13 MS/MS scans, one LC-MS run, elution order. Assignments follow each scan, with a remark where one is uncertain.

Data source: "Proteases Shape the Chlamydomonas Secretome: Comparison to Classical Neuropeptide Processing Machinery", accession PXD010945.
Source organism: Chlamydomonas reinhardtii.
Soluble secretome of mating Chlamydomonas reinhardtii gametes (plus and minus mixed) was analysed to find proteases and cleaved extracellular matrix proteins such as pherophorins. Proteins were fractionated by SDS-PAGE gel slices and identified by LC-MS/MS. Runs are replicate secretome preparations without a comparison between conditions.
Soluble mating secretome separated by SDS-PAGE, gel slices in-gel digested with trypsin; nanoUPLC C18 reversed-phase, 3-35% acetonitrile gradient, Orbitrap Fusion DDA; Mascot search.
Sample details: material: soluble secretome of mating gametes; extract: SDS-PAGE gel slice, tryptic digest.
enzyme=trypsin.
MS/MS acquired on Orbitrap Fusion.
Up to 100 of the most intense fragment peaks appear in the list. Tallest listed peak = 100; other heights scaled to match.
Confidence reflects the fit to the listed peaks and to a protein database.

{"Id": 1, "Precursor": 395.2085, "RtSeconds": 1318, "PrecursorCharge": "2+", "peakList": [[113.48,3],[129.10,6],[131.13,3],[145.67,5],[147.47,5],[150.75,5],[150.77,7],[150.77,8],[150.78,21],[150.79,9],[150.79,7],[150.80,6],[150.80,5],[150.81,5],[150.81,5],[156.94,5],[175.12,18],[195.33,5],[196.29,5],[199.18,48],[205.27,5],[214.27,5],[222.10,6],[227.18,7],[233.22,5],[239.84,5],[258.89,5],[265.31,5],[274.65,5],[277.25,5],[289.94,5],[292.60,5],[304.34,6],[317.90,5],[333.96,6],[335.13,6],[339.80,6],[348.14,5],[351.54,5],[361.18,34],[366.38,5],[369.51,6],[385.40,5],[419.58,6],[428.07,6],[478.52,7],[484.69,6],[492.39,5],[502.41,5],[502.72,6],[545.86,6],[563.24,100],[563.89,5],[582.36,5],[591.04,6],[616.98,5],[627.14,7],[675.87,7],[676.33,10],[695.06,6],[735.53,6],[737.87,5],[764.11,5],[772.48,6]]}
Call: not identified

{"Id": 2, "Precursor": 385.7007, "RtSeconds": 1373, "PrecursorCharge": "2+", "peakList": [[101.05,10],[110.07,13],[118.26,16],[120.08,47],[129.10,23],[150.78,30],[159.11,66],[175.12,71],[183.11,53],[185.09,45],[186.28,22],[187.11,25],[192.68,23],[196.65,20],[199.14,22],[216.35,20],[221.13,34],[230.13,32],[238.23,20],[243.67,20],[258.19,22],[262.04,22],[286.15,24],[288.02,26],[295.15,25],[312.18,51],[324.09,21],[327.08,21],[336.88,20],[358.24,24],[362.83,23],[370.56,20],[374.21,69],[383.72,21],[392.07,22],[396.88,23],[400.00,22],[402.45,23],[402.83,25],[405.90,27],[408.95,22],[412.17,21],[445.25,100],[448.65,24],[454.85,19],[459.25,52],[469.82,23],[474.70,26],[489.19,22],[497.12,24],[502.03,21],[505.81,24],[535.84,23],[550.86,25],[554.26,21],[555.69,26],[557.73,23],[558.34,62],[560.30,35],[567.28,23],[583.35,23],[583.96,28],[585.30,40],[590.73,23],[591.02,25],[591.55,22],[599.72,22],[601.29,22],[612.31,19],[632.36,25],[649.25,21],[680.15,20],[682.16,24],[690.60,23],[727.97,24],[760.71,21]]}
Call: unassigned

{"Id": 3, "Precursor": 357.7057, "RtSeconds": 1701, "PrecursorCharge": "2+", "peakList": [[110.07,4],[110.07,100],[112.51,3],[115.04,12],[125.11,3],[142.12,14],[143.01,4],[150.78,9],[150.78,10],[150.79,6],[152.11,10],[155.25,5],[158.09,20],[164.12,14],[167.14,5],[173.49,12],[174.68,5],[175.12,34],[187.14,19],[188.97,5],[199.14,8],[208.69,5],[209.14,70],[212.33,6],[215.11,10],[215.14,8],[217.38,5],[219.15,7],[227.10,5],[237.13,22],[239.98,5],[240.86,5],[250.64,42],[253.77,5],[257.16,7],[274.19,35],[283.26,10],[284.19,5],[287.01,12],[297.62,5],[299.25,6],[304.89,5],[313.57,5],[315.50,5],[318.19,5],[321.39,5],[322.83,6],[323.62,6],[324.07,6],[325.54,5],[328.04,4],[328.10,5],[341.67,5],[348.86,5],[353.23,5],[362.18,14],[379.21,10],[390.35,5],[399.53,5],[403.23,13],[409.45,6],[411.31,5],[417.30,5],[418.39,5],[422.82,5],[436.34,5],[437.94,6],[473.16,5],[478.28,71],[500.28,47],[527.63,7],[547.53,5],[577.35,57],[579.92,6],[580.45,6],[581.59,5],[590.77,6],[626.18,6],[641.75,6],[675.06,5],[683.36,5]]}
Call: no peptide assigned

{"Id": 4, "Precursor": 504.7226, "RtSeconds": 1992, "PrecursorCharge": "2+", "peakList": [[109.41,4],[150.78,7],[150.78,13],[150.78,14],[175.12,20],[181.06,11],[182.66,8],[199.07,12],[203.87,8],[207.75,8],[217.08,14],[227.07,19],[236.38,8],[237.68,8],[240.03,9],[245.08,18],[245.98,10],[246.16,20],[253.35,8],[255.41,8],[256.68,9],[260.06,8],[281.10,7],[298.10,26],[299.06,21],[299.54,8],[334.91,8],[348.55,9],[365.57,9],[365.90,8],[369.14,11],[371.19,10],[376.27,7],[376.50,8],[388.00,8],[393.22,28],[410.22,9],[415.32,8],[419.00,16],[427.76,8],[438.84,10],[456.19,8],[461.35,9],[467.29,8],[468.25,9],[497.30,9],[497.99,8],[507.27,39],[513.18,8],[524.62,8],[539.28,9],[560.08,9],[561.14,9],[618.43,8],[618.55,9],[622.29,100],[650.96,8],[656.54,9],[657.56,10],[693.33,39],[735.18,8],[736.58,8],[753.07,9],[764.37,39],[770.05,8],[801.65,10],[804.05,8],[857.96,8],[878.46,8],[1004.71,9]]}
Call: not identified

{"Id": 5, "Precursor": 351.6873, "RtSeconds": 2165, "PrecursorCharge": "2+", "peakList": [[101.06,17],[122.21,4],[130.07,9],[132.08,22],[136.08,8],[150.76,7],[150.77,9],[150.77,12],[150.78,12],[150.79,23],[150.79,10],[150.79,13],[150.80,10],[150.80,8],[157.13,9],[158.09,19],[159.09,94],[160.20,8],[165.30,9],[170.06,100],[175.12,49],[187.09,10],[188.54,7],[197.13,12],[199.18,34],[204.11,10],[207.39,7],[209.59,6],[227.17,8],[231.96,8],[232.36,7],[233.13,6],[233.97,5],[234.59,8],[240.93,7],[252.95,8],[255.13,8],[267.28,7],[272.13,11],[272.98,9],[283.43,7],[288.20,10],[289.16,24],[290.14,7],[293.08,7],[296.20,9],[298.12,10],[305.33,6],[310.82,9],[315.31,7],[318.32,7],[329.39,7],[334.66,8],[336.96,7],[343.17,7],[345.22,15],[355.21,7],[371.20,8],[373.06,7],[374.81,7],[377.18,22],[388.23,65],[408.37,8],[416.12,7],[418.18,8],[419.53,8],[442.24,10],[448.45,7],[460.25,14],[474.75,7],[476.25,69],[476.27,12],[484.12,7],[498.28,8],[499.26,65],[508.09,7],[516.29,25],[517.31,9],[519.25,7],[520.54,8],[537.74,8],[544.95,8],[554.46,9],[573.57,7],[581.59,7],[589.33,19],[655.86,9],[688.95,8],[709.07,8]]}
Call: unassigned

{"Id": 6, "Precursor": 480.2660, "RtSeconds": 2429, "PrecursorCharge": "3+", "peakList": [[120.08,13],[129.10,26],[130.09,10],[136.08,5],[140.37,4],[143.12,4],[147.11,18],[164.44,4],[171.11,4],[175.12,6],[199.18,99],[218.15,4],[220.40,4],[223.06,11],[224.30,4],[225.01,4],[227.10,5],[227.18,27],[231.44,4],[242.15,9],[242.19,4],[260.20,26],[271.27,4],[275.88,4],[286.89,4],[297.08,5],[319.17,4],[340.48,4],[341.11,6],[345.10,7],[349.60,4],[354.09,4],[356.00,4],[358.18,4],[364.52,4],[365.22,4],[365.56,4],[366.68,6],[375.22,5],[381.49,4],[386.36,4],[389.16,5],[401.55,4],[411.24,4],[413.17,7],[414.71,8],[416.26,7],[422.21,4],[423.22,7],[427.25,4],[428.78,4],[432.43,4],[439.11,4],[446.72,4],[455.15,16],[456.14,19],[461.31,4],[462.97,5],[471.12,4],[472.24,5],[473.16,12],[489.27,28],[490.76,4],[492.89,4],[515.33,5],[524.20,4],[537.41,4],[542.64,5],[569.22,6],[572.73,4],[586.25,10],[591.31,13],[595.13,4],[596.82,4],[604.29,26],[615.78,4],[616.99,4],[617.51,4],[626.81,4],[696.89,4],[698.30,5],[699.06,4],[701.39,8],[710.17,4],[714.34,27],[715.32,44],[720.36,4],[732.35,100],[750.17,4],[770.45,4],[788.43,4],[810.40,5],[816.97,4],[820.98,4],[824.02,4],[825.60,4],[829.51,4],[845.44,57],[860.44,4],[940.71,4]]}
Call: not identified

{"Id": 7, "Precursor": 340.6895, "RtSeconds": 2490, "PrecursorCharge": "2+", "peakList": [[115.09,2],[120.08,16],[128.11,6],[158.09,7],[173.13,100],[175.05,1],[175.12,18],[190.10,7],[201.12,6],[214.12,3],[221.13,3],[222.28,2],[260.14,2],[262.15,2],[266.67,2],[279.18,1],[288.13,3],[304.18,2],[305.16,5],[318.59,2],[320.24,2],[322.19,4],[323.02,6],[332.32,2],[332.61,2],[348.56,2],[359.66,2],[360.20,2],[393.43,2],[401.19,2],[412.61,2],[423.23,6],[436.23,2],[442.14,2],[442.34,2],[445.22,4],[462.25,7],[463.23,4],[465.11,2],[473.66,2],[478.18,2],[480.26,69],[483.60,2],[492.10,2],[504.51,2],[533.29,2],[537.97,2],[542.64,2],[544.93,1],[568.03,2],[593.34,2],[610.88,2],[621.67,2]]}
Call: unassigned

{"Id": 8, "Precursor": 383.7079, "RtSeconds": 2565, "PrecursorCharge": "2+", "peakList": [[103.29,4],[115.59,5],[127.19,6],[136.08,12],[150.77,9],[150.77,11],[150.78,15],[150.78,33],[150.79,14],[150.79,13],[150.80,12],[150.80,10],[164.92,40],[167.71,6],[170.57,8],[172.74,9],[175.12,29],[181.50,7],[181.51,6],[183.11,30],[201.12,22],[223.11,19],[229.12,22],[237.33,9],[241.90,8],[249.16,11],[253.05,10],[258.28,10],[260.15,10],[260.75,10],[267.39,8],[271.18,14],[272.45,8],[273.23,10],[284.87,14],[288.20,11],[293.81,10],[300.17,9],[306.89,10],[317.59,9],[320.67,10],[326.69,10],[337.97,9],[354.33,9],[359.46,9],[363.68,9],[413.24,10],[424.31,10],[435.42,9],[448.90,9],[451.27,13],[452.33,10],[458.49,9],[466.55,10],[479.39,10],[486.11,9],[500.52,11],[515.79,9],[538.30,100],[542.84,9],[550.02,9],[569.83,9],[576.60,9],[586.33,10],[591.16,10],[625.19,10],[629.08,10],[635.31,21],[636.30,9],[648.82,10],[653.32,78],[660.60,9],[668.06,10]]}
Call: no peptide assigned

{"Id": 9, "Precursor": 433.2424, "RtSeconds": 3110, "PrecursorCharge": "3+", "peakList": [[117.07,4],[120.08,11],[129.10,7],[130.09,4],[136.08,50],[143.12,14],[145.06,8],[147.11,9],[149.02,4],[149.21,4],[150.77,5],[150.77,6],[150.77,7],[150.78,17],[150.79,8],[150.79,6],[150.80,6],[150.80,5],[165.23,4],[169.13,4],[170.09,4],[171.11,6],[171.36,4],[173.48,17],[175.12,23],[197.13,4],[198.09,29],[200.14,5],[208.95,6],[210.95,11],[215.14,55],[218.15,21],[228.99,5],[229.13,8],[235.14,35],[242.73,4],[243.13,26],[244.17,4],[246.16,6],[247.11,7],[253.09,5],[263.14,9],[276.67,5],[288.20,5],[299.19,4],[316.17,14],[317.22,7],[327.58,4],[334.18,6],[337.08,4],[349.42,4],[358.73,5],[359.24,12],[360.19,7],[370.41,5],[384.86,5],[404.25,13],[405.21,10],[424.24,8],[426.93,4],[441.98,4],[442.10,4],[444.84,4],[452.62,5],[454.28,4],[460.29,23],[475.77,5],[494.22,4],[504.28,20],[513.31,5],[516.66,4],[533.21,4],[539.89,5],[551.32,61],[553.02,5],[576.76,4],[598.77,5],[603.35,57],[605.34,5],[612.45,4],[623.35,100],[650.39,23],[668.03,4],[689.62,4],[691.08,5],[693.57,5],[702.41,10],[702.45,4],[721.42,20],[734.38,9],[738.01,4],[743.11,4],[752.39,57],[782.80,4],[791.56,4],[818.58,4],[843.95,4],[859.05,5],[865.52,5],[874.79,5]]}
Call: not identified

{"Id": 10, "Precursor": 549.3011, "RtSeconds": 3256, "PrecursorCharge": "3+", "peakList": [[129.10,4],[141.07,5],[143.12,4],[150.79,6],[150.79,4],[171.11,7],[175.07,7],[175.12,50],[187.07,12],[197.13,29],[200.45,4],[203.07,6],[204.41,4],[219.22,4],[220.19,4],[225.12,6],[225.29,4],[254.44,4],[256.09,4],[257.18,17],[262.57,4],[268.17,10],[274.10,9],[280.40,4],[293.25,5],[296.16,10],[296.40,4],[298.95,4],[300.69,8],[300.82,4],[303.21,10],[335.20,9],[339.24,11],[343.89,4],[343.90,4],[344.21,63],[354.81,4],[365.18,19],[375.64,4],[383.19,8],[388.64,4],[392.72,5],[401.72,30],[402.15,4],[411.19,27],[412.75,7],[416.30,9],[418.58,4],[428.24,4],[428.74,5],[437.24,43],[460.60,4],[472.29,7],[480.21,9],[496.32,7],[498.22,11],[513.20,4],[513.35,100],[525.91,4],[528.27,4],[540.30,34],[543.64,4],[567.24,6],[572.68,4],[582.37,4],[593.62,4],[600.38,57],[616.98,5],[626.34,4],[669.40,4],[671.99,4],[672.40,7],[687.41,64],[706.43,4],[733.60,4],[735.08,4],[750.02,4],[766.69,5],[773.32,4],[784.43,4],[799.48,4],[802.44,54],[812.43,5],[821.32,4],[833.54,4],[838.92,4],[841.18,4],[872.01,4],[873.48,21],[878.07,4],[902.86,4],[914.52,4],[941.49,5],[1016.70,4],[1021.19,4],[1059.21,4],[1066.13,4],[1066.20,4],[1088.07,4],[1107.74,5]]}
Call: no peptide assigned

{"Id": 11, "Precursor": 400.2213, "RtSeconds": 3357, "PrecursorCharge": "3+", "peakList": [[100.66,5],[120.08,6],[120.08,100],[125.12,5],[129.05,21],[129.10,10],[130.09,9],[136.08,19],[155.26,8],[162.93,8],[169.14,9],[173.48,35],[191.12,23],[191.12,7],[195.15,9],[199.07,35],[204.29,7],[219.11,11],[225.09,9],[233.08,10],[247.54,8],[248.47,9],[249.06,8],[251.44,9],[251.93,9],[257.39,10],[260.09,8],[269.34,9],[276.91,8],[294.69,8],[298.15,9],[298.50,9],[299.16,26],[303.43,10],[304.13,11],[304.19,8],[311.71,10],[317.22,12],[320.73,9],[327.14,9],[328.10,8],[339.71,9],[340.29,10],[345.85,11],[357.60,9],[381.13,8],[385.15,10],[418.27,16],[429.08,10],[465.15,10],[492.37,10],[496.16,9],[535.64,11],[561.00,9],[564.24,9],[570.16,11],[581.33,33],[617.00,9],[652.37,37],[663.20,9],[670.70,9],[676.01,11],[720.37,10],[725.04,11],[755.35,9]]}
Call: unidentified

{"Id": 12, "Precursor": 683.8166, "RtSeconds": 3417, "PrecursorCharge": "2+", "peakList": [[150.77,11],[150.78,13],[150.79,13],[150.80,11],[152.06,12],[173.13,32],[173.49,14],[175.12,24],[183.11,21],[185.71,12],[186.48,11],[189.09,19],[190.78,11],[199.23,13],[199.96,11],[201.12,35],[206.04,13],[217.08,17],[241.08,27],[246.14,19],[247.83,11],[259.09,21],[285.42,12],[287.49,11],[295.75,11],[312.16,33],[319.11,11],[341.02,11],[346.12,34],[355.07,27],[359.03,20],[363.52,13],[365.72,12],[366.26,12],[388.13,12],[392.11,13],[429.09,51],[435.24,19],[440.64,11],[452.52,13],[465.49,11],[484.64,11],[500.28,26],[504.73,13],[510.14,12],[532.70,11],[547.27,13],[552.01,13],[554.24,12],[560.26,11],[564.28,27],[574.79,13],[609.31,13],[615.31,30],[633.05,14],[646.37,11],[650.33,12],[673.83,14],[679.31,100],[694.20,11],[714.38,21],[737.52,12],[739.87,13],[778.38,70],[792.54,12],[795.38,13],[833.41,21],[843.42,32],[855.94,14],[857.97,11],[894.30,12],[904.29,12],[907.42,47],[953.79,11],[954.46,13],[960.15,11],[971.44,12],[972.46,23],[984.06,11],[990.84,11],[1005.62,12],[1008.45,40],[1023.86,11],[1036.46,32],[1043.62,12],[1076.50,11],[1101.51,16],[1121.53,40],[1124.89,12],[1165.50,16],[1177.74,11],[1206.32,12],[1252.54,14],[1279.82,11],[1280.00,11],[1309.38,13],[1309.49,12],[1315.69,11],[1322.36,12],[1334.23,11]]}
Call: not identified

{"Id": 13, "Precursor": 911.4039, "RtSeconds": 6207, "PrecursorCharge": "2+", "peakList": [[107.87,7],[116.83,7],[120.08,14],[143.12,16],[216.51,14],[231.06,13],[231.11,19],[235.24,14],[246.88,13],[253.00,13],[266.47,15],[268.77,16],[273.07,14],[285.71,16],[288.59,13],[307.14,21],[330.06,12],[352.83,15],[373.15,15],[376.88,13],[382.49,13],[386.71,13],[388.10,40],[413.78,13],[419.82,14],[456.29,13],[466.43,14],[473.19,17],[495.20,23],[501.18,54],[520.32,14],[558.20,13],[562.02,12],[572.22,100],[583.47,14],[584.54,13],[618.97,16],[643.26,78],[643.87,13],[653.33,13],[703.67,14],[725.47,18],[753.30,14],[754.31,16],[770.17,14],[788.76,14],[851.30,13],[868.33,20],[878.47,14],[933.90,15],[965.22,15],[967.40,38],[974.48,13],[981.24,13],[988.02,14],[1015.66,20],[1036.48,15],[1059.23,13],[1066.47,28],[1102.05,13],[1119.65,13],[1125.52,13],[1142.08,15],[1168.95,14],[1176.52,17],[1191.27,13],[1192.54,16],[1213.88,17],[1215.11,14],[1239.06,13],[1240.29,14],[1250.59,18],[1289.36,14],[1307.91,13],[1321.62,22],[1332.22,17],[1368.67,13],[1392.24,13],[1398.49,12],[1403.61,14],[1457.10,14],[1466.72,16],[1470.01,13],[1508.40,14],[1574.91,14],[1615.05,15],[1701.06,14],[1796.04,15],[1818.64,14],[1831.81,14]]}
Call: not identified